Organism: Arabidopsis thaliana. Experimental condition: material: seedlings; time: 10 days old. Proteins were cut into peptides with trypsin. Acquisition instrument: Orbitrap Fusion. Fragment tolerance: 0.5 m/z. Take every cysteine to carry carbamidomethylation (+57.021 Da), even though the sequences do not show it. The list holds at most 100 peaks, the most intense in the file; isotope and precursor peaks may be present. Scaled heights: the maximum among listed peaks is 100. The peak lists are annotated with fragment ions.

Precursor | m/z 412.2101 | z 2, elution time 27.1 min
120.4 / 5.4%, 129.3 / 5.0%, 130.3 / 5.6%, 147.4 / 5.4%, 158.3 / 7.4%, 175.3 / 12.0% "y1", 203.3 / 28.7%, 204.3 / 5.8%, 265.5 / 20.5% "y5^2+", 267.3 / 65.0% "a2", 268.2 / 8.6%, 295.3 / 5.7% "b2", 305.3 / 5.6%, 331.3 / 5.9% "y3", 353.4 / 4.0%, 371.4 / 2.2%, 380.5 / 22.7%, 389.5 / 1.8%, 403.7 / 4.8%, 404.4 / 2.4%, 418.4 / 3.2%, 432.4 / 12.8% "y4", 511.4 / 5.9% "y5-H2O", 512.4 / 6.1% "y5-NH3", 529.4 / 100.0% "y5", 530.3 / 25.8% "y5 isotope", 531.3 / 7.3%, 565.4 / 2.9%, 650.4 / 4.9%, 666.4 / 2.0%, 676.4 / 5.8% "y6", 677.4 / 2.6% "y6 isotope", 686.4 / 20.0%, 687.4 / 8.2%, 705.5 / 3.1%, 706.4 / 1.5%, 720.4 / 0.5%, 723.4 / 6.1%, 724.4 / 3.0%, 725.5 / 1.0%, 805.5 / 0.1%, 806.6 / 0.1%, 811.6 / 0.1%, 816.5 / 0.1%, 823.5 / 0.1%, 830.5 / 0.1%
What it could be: {"M(ox)FPTVGR": 0.98}
Chemical formula: C36H58N10O10S
Precursor error: -0.2 ppm
Cleavages seen: 5 of 6
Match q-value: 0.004
Residues the ladder does not order: V5-G6